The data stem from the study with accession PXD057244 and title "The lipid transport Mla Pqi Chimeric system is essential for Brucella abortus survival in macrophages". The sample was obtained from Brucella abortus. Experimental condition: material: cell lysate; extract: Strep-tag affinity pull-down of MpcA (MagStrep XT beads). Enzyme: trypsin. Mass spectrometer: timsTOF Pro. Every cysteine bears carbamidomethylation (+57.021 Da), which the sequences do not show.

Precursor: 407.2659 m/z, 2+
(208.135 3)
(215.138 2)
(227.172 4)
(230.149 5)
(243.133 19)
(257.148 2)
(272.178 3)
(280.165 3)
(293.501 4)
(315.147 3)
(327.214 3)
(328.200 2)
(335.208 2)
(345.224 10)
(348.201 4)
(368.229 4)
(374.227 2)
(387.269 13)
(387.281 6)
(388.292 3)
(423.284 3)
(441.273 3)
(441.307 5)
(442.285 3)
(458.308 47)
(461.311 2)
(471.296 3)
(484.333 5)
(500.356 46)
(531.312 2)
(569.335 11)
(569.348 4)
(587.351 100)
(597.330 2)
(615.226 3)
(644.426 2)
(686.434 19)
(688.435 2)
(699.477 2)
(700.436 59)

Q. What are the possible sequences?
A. ILELIGR
Confidence in the match: very high
Next best: n/a

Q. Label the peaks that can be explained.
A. int(LE-CO) at 215.14, b2 at 227.17, int(LE) at 243.13, y3-H2O at 327.21, y3-NH3 at 328.20, y3 at 345.22, y4 at 458.31, y5-H2O at 569.34, y5 at 587.35, y6 at 700.44

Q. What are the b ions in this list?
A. b2.